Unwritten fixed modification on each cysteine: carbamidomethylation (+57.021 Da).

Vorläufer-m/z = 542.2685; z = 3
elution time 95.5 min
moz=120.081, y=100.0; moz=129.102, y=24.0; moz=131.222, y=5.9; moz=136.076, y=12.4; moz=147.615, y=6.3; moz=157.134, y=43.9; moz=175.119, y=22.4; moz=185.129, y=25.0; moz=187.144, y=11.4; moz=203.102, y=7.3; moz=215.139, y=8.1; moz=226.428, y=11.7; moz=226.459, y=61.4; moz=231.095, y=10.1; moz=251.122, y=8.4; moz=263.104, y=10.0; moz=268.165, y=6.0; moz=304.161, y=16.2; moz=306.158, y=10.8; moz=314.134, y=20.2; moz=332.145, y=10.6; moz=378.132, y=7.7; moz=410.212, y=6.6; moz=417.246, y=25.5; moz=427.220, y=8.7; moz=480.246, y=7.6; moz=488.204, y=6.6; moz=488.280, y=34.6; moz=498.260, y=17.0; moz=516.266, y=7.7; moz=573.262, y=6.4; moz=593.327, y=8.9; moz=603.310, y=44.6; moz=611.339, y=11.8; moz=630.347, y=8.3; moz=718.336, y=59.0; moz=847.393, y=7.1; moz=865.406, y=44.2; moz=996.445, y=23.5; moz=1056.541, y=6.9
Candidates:
1. ALTETIMFDDAIER (prob. 99%)
Mods: none
Theoretical neutral mass: 1623.7814 Da
Precursor error: +1.4 ppm
Bond coverage: 10 of 13
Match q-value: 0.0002
Stretches of unproven order: A1-L2, T3-T5
Peak assignments: 175.119 [y1+]; 304.161 [y2+]; 417.246 [y3+]; 488.280 [y4+]; 603.310 [y5+]; 718.336 [y6+]; 865.406 [y7+]; 996.445 [y8+]; 185.129 [b2+]; 516.266 [b5+]; 847.393 [y7-H2O+]; 268.165 [b3-H2O+]; 498.260 [b5-H2O+]; 611.339 [b6-H2O+]; 157.134 [a2+]; 187.144 [internal LT-CO]; 215.139 [internal LT]; 263.104 [internal FD]; 314.134 [internal TET-H2O]; 332.145 [internal TET]; 378.132 [internal FDD]; 120.081 [imm. F]

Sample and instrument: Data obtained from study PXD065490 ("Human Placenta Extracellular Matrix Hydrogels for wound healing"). The sample material stems from Homo sapiens. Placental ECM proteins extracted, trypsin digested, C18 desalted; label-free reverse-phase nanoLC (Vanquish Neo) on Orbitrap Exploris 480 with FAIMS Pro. The sample: material: decellularized placental extracellular matrix. Digested with trypsin. Mass spectrometer used: Orbitrap Exploris 480.